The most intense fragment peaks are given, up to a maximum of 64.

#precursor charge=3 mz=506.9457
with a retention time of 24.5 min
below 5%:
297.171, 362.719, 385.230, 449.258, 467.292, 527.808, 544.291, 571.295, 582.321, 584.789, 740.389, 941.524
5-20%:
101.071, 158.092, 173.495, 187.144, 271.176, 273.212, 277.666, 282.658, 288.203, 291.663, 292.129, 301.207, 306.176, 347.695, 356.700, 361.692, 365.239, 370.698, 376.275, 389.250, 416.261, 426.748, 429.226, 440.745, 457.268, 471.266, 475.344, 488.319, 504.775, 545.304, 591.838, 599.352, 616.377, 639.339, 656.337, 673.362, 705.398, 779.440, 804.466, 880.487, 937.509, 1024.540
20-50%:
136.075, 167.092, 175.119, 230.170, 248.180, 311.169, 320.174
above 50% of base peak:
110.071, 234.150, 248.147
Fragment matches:
* 175.12 = y1+ +R
* 288.20 = y2+ +L
* 389.25 = y3+ +T
* 488.32 = y4+ +V
* 616.38 = y5+ +Q
* 779.44 = y6+ +Y
* 880.49 = y7+ +T
* 440.75 = y7++
* 937.51 = y8+ +G
* 1024.54 = y9+ +S
* 301.21 = b1+ +[TMT6plex]-A
* 248.15 = b2++ +H[Carbamidomethyl]
* 582.32 = b3+ +S
* 291.66 = b3++
* 639.34 = b4+ +G
* 320.17 = b4++
* 740.39 = b5+ +T
* 370.70 = b5++
* 158.09 = y1-NH3+
* 271.18 = y2-NH3+
* 599.35 = y5-NH3+
* 282.66 = b3-H2O++
* 311.17 = b4-H2O++
* 361.69 = b5-H2O++
* 273.21 = a1+
* 467.29 = a2+
* 292.13 = internal YQ
* 101.07 = imm. Q
* 110.07 = imm. H
* 136.08 = imm. Y
* 230.17 = intact tag
Likeliest peptide: [TMT6plex]-AH[Carbamidomethyl]SGTYQVTLR (fairly confident, 90%)
PTMs: a TMT 6/10/11-plex tag on the N-terminus and carbamidomethylation on H2 | Calculated monoisotopic mass: 1517.8153 Da | Share of listed intensity explained: 55% | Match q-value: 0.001 | Neutral mass: 1517.815 Da

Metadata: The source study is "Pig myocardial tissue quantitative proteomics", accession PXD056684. Sample organism: Sus scrofa domesticus. Proteolysis was carried out with trypsin. The peptide ions were fragmented by HCD; the mass spectrometer was Orbitrap Fusion.